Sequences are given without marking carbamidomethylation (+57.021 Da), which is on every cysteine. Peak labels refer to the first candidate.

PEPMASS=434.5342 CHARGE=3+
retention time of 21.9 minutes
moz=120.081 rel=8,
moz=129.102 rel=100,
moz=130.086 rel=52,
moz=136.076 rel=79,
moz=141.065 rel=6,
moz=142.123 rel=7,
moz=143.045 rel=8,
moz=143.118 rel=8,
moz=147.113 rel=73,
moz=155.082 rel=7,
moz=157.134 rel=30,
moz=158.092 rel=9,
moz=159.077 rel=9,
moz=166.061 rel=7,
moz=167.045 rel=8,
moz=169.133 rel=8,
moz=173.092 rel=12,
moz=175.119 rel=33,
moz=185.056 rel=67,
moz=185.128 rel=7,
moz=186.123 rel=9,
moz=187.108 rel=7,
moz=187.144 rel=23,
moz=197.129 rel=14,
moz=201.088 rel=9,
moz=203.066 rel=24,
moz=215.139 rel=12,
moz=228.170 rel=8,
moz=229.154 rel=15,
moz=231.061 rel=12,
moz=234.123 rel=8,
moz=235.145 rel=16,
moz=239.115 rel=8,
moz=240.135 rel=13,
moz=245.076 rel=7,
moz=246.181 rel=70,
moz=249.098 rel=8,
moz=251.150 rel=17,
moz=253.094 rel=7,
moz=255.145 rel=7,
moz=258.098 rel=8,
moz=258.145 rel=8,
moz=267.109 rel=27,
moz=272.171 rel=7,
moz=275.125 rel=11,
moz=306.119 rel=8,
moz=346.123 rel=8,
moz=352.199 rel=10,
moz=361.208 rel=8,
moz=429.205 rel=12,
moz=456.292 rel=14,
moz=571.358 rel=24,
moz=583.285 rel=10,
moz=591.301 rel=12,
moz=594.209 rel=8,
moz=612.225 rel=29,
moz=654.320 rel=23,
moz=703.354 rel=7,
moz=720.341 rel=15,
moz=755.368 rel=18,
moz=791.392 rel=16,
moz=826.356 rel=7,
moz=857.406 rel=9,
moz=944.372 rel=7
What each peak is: {"147.11": "y1", "246.18": "y2", "361.21": "y3", "591.30": "y5", "720.34": "y6", "857.41": "y7", "429.21": "y7++", "231.06": "b2", "129.10": "y1-H2O", "130.09": "y1-NH3", "228.17": "y2-H2O", "229.15": "y2-NH3", "203.07": "a2", "346.12": "int. TED", "352.20": "int. TLH"}
Best match: DDTLHETEDVK (firm, 99%)
Matched intensity: 37%; Bond coverage: 7 of 10; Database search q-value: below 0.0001; Neutral mass: 1300.581 Da; Residues the ladder does not order: T3-L4, T7-E8

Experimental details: Derived from Mus musculus. Digested with trypsin. Setup: Q Exactive, HCD.